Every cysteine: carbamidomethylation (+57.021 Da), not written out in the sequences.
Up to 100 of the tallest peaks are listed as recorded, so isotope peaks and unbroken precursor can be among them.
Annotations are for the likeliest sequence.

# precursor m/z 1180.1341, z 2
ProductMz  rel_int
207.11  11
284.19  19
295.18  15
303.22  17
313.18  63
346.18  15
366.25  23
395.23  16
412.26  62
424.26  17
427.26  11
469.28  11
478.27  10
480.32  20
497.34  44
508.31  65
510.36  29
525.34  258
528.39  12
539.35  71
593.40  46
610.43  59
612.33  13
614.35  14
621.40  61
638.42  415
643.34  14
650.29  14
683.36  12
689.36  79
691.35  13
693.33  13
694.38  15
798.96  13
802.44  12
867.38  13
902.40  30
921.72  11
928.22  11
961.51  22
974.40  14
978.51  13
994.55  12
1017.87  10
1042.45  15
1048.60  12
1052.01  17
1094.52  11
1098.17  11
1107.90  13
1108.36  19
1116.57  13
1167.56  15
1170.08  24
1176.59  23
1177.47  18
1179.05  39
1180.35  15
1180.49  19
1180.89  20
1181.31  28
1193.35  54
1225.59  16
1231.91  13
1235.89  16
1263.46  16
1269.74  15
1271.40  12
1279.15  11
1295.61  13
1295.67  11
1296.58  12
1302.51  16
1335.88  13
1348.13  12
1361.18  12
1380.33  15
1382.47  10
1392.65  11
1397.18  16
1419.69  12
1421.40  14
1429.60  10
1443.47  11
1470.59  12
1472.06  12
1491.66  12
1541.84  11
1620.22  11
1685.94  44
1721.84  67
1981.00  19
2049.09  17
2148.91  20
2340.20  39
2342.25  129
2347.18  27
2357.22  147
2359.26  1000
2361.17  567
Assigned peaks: prec 2359.26, b6 638.42, b5 525.34, y6 689.36, y16 1721.84, b5-NH3 508.31, b3 313.18, b4 412.26, b6-NH3 621.40, a5 497.34, ALV internal 284.19, b4-NH3 395.23, b3-H2O 295.18, y7 802.44, b10 1048.60, y4 469.28
Plausible peptides:
#1 QALVLIPQNASTYSAIGYIHSL (fairly confident)
Modified residues: none
Calculated mass: 2358.2583 Da
Precursor mass error: -2.0 ppm
Matched intensity: 49%
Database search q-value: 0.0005
Protein: Cell division cycle protein 16 homolog (Cdc16, Q8R349)
Protein positions: 470-491
Protein's organism: Mus musculus
Specificity: one end was not made by the enzyme
Order taken from the database: Q1-L3, P7-A10, S11-A15, G17-Y18, I19-L22

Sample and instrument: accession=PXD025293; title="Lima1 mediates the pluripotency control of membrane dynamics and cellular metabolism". The sample derives from Mus musculus. Conditions of this sample: treatment: proximity-dependent biotinylation of Lima1 interactors; extract: anti-biotin antibody enrichment of biotinylated peptides. The protease here was trypsin. Tandem mass spectra were obtained on timsTOF Pro. Multiply charged fragments may be listed at their singly charged m/z, since the data were charge-deconvoluted.